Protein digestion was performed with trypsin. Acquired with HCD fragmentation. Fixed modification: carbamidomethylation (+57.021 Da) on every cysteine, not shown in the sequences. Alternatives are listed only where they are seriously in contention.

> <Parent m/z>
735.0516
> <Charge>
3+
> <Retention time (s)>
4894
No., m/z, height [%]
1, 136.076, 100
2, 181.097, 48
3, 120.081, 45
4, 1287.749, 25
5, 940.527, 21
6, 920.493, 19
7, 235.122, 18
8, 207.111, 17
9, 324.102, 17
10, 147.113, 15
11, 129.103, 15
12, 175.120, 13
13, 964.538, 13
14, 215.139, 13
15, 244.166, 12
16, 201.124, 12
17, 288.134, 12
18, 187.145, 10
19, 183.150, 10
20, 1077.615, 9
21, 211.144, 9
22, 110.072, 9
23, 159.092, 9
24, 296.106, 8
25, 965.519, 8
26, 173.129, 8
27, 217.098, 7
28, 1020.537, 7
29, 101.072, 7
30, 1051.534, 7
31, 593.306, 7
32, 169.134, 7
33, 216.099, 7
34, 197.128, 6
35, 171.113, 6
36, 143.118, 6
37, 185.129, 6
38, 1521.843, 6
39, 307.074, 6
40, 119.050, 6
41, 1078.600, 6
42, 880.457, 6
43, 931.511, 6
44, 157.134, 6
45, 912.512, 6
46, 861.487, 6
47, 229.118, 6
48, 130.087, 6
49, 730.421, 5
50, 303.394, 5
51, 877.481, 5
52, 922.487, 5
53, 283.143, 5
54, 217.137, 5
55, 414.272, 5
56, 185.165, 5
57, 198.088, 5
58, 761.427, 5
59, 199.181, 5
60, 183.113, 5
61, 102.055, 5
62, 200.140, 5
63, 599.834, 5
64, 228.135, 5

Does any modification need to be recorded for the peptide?
Nope.

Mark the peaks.
H immonium 110.072 | F immonium 120.081 | Y immonium 136.076 | AL-CO internal 157.134 | SL-CO internal 173.129 | y1 175.120 | SL-H2O internal 183.113 | LP-CO internal 183.150 | AL internal 185.129 | LT-CO internal 187.145 | LT-H2O internal 197.128 | SL internal 201.124 | LP internal 211.144 | LT internal 215.139 | a2 296.106 | b2 324.102 | y7 730.421 | y14++ 761.427 | y16++ 861.487 | y8 877.481 | y18-H2O++ 931.511 | y18++ 940.527 | y9 964.538 | y19++ 1020.537 | y10 1077.615 | y12 1287.749 | y14 1521.843

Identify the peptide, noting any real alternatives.
YCGTSLPHPIISFGNALTVR
Probability correct: 0.99

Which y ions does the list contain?
y1, y7, y8, y9, y10, y12, y14, y16, y18 and y19.